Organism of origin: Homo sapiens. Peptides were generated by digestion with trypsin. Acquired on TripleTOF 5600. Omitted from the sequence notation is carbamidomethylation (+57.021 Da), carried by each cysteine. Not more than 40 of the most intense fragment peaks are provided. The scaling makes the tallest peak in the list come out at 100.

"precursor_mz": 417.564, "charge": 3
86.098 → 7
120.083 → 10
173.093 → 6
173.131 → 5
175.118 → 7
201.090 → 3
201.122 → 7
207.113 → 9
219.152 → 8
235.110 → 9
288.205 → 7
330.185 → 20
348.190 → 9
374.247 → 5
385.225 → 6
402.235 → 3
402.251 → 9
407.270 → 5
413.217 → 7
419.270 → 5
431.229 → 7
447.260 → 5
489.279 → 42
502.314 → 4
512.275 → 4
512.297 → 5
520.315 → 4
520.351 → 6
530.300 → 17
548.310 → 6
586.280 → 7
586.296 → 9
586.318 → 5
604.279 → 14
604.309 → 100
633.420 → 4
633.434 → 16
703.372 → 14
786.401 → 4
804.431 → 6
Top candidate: LSFVTVDSNLR, probability 99%
PTMs: none
Molecular formula: C55H91N15O18
Theoretical neutral mass: 1249.6667 Da
Share of listed intensity explained: 73%
Bond coverage: 9 of 10
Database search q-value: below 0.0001
Measured neutral mass: 1249.670 Da
Ions assigned: 604.309 is y(5); 489.279 is y(4); 330.185 is b(3)-H2O; 530.300 is b(5)-H2O; 703.372 is y(6); 120.083 is imm F; 402.251 is y(3); 348.190 is b(3); 235.110 is int SF; 207.113 is int SF-CO; 586.296 is y(5)-H2O; 86.098 is imm L/I; 175.118 is y(1); 201.122 is b(2); 288.205 is y(2); 804.431 is y(7); 385.225 is y(3)-NH3; 548.310 is b(5); 447.260 is b(4); 173.131 is a(2); 520.315 is a(5); 786.401 is y(7)-H2O